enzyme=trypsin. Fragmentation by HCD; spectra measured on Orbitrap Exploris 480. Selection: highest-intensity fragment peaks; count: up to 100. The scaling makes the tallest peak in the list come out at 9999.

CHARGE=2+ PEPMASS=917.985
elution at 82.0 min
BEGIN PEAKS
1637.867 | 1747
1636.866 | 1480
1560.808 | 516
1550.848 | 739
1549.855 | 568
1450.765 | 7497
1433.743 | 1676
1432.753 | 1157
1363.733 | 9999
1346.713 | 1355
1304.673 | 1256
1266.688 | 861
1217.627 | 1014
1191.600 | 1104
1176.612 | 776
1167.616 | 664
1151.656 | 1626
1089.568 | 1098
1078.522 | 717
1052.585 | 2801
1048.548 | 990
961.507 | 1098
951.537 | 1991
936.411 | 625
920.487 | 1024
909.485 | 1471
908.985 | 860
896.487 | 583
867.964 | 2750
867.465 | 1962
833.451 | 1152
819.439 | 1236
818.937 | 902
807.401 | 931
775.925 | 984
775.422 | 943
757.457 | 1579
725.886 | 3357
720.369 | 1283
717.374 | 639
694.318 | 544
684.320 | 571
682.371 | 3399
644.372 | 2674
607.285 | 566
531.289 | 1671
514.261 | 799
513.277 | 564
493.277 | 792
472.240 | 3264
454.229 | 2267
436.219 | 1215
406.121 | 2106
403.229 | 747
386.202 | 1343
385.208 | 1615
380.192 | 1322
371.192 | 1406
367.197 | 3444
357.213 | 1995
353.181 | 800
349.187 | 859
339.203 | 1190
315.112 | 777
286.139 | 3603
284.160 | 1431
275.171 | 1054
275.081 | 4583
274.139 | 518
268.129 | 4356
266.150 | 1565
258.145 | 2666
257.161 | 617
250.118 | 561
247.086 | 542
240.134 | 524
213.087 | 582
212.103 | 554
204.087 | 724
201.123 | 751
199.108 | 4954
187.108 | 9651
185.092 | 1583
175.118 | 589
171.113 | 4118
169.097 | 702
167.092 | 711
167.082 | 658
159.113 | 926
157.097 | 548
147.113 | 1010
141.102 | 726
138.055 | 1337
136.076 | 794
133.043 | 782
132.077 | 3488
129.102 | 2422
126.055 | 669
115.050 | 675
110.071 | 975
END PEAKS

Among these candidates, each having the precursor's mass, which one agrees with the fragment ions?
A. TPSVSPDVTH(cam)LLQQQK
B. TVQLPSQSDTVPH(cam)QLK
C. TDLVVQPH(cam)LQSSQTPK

A, i.e. TPSVSPDVTH(cam)LLQQQK. Matching b and y ions: 28 for A, 3 for B and 2 for C.

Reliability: 90%
Fragment annotation: 110.07 is imm H; 129.10 is y1-H2O; 147.11 is y1; 157.10 is PS-CO internal; 159.11 is SV-CO internal; 167.08 is PS-H2O internal; 169.10 is SV-H2O internal; 171.11 is a2; 185.09 is PS internal; 187.11 is SV internal; 199.11 is b2; 201.12 is VT internal; 213.09 is PD internal; 257.16 is y2-H2O; 258.15 is a3; 266.15 is PSV-H2O internal; 268.13 is b3-H2O; 274.14 is SVS internal; 275.17 is y2; 284.16 is PSV internal; 286.14 is b3; 357.21 is a4; 367.20 is b4-H2O; 371.19 is PSVS internal; 385.21 is b4; 386.20 is y3-NH3; 403.23 is y3; 454.23 is b5-H2O; 472.24 is b5; 513.28 is y4-H2O; 514.26 is y4-NH3; 531.29 is y4; 607.29 is PDVTH(cam) internal; 644.37 is y5; 682.37 is y11^2; 684.32 is b7; 717.37 is y12-NH3^2; 720.37 is PDVTH(cam)L internal; 725.89 is y12^2; 757.46 is y6; 775.42 is y13^2; 775.93 is y13^2+i; 818.94 is y14^2; 819.44 is y14^2+i; 867.47 is y15^2; 867.96 is y15^2+i; 908.99 is parent-H2O^2; 909.49 is parent-H2O^2+i; 951.54 is y7; 1052.59 is y8; 1078.52 is b10; 1151.66 is y9; 1191.60 is b11; 1266.69 is y10; 1304.67 is b12; 1346.71 is y11-NH3; 1363.73 is y11; 1432.75 is b13; 1433.74 is y12-NH3; 1450.77 is y12; 1560.81 is b14; 1636.87 is y14; 1637.87 is y14+i